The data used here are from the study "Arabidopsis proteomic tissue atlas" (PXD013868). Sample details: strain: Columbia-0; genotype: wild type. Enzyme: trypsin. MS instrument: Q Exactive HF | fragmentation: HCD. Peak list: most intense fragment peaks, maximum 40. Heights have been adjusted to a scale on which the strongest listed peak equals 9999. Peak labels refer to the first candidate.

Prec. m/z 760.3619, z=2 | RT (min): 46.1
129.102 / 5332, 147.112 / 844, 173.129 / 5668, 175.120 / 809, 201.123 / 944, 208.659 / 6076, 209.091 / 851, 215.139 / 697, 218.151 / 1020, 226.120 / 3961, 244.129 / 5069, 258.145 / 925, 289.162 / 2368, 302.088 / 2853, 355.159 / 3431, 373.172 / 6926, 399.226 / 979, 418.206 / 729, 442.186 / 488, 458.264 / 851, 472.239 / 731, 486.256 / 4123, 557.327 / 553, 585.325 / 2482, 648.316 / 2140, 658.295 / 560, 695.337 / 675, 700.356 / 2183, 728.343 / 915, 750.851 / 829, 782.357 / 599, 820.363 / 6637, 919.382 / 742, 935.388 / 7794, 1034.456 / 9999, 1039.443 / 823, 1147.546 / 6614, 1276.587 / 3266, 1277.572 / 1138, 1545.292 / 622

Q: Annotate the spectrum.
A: {"175.120": "y1", "226.120": "b2-H2O", "244.129": "b2", "258.145": "int. KE", "289.162": "y2", "355.159": "b3-H2O", "373.172": "b3", "418.206": "y3", "458.264": "a4", "486.256": "b4", "557.327": "a5", "585.325": "b5", "648.316": "y5", "700.356": "b6", "820.363": "y7", "935.388": "y8", "1034.456": "y9", "1147.546": "y10", "1276.587": "y11"}

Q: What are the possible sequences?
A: DKEIVDGDMVENR (0.90)

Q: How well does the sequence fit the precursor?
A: theoretical_mz=760.3565; error=+7.1 ppm.

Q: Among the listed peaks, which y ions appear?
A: y1, y2, y3, y5, y7, y8, y9, y10 and y11.

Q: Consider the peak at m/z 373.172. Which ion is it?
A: mz=373.172; ion=b3; description=the first 3 residues (DKE), charge 1+

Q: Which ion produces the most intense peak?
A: m/z 1034.456: y9, the last 9 residues (VDGDMVENR), charge 1+.